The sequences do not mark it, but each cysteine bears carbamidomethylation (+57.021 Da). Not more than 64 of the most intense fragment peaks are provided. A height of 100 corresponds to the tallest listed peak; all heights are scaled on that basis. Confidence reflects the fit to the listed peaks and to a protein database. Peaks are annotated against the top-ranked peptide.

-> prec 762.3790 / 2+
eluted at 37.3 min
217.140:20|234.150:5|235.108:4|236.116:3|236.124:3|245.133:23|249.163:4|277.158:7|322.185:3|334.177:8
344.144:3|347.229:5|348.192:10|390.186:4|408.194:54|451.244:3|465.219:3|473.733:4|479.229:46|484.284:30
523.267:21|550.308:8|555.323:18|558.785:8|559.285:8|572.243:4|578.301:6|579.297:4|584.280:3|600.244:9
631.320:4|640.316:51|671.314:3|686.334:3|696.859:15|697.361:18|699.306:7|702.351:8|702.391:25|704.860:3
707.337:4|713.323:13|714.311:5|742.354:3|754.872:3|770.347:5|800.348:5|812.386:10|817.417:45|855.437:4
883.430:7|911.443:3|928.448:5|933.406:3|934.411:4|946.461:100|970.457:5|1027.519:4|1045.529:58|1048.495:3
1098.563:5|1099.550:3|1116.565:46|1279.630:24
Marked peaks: y3 at 347.23 | y4 at 484.28 | y5 at 555.32 | y6 at 702.39 | y7 at 817.42 | y8 at 946.46 | y8^2 at 473.73 | y9 at 1045.53 | y9^2 at 523.27 | y10 at 1116.57 | y10^2 at 558.79 | y11 at 1279.63 | y11^2 at 640.32 | y12^2 at 696.86 | b2 at 245.13 | b3 at 408.19 | b4 at 479.23 | b5 at 578.30 | b6 at 707.34 | y8-18 at 928.45 | y8-17^2 at 465.22 | y9-18 at 1027.52 | y10-18 at 1098.56 | y10-17 at 1099.55 | b3-18 at 390.19 | a2 at 217.14 | a5 at 550.31 | int(YA) at 235.11 | int(AHL) at 322.19 | int(YAV) at 334.18 | int(VED) at 344.14 | int(LYA) at 348.19 | y10^2 iso1 at 559.29 | y12^2 iso1 at 697.36
Candidate sequences:
1) MLYAVEDFAHLSK	secure, 99%
Mods: none
Molecular formula: C70H106N16O20S
Monoisotopic mass: 1522.7490 Da
Explained intensity: 83%
Backbone bonds with an ion: 10 of 12
From protein: DNA-directed RNA polymerase subunit beta (rpoB, A0A444W1D3)
Precursor neutral mass: 1522.743 Da

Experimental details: Species of origin: Flavobacterium sp. F52. Sample details: strain: DSM2064 (UW101); material: whole cells; medium: minimal A medium with glucose. The protease here was trypsin. The mass spectrometer used for acquisition was Orbitrap Fusion.